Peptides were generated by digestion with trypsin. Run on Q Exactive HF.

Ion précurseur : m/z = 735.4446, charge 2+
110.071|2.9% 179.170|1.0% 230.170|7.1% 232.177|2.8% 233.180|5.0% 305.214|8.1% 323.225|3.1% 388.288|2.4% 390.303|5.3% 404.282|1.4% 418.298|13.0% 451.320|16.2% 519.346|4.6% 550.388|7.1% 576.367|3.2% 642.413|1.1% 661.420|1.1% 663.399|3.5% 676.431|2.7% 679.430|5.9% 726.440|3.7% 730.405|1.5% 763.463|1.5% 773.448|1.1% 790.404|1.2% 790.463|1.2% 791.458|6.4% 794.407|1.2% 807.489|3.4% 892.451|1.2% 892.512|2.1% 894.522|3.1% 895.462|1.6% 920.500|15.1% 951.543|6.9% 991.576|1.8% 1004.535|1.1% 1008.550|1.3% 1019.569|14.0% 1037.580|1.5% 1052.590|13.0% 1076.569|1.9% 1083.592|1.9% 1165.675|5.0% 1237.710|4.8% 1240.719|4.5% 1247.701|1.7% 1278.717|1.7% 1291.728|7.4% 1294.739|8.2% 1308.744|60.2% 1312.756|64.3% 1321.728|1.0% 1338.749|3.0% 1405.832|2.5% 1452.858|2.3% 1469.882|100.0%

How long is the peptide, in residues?
The peptide has 8 residues.

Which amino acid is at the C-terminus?
It is lysine (K).

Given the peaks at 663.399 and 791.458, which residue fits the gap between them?
A difference of 128.059 is observed; it matches glutamine (Q), residue mass 128.059.

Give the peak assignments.
451.32  y1 +K[+304.2071]
550.39  y2 +V
679.43  y3 +E
807.49  y4 +Q
894.52  y5 +S
951.54  y6 +G
1052.59  y7 +T
418.30  b1 +[+304.2071]-L
519.35  b2 +T
576.37  b3 +G
663.40  b4 +S
791.46  b5 +Q
920.50  b6 +E
1019.57  b7 +V
661.42  y3-18
790.46  y4-17
773.45  b5-18
390.30  a1
763.46  a5
991.58  a7
726.44  parent-18^2
1469.88  parent
305.21  whole tag

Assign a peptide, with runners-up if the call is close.
[+304.2071]-LTGSQEVK[+304.2071]
Posterior probability: 99%

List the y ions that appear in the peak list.
y1, y2, y3, y4, y5, y6 and y7.

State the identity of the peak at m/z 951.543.
The signal at m/z 951.543 is annotated y6: the last 6 residues (GSQEVK), charge 1+.

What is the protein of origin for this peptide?
MAGUK p55 subfamily member 3 (Mpp3, O88954), residues 351 to 358.